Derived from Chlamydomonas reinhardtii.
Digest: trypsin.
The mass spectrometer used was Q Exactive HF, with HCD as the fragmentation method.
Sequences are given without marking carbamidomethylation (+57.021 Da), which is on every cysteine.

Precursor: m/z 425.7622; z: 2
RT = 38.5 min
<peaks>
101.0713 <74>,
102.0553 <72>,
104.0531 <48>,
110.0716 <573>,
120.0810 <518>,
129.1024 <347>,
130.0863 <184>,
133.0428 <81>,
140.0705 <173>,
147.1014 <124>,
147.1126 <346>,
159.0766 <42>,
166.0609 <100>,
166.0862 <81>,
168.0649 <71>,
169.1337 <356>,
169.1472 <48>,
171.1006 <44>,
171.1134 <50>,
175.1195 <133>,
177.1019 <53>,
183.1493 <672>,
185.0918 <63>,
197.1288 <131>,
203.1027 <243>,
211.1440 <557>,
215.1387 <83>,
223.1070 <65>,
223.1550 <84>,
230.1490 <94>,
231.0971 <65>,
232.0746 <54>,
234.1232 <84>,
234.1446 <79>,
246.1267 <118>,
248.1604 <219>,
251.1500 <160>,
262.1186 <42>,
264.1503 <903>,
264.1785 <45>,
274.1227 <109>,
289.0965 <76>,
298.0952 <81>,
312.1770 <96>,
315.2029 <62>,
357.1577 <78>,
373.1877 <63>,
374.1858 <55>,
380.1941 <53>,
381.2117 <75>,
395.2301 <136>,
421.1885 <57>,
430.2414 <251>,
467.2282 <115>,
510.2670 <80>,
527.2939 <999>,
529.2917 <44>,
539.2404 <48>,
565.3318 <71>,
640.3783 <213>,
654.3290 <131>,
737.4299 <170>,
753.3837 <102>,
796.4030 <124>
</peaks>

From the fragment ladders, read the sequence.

The neutral mass is 849.510 Da for the 2+ precursor at m/z 425.7622.

Take water plus a proton (19.018) as the start and read the y series from the C-terminus:
y1 175.1195: +156.1017 = R
y(n) 430.2414: +255.1219 = an open gap
y(n) 527.2939: +97.0525 = P
y(n) 640.3783: +113.0844 = L/I
y(n) 737.4299: +97.0516 = P
From the last y ion to the whole peptide (MH+): 113.09 = L/I

The steps fix LPLP<255.1219>R, where a mass stands for residues that they leave open. L stands for leucine or isoleucine, which have the same mass.

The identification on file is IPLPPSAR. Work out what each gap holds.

255.1219: PSA, 255.122 by calculation
Total: 849.507 Da calculated, 849.510 Da from the precursor.

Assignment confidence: 0.99
Identified fragments:
| m/z | ion |
|---|---|
| 175.1195 | y(1) |
| 183.1493 | a(2) |
| 211.1440 | b(2) |
| 264.1503 | y(5)(2+) |
| 312.1770 | y(6)-NH3(2+) |
| 395.2301 | LPPS internal |
| 430.2414 | y(4) |
| 510.2670 | y(5)-NH3 |
| 527.2939 | y(5) |
| 640.3783 | y(6) |
| 737.4299 | y(7) |